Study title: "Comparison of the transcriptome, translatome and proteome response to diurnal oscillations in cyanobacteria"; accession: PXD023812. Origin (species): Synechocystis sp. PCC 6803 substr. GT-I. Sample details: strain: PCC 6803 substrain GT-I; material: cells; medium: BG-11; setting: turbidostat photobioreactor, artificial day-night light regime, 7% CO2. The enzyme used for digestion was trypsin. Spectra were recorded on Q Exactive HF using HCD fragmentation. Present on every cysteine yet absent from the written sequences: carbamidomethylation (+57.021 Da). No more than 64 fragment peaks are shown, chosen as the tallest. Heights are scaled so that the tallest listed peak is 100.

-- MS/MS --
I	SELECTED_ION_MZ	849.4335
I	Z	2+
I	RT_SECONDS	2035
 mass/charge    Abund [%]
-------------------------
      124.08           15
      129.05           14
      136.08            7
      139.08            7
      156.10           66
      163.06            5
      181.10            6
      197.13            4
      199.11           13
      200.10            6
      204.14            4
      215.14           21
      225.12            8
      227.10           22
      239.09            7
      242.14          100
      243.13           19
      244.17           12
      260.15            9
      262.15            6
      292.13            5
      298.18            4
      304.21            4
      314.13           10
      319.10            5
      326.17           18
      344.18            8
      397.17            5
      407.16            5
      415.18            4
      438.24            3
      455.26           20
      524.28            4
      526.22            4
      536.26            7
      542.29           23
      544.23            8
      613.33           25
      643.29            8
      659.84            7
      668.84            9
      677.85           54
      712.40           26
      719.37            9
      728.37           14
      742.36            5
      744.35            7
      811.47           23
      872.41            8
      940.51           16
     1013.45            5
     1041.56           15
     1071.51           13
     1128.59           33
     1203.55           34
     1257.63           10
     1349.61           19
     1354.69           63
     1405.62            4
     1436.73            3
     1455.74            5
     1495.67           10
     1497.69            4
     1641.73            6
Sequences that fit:
#1 ELTPESTEVVASPNPK	near certain
Formula: C73H120N18O28
Precursor error: +0.3 ppm
Source protein: Histidinol-phosphatase (suhB, P73806)
Location: 242-257
Taxon: Synechocystis sp.
Residues whose order the peaks leave open: E1-L2, P13-N14, P15-K16
Assigned peaks: y2+ at 244.17, y4+ at 455.26, y5+ at 542.29, y6+ at 613.33, y7+ at 712.40, y8+ at 811.47, y9+ at 940.51, y10+ at 1041.56, y11+ at 1128.59, y12+ at 1257.63, y13+ at 1354.69, y13++ at 677.85, y14+ at 1455.74, y14++ at 728.37, b2+ at 243.13, b3+ at 344.18, y4-NH3+ at 438.24, y13-H2O++ at 668.84, y14-H2O++ at 719.37, b2-H2O+ at 225.12, b3-H2O+ at 326.17, a2+ at 215.14, int TP-H2O at 181.10, int TP at 199.11, int PE at 227.10, int PES at 314.13, int TPES at 415.18, int PESTE at 544.23, int PESTEV at 643.29